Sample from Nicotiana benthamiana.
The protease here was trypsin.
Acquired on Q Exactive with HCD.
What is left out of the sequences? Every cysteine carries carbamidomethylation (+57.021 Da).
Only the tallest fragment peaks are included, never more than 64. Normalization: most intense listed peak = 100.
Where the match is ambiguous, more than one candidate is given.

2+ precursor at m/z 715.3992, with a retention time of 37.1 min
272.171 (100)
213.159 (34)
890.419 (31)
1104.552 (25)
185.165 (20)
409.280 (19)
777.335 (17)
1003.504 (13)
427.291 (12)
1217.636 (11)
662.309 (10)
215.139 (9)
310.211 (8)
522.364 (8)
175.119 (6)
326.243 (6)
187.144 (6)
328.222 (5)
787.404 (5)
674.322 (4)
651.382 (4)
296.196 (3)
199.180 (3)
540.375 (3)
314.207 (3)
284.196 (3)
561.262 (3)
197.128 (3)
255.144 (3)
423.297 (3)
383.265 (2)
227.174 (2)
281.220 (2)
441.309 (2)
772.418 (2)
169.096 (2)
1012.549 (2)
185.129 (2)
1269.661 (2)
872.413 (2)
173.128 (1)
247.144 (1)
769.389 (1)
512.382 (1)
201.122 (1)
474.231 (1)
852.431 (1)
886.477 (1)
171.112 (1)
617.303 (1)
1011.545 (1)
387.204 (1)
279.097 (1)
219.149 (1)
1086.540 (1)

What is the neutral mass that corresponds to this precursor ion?
(m/z − 1.00728) × 2 = 1428.784 Da.

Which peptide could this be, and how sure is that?
1. VLITILDTSSDPR [99%]

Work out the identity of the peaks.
{"y1+": 175.119, "a2+": 185.165, "IT-CO internal": 187.144, "IT-H2O internal": 197.128, "LI-CO internal": 199.180, "b2+": 213.159, "IT internal": 215.139, "LI internal": 227.174, "y2-NH3+": 255.144, "y2+": 272.171, "LIT-H2O internal": 310.211, "b3+": 326.243, "LIT internal": 328.222, "b4-H2O+": 409.280, "b4+": 427.291, "LITI internal": 441.309, "y4+": 474.231, "a5+": 512.382, "b5-H2O+": 522.364, "b5+": 540.375, "y5+": 561.262, "y6+": 662.309, "y7+": 777.335, "y8-H2O+": 872.413, "y8+": 890.419, "y9+": 1003.504, "y10-H2O+": 1086.540, "y10+": 1104.552, "y11+": 1217.636}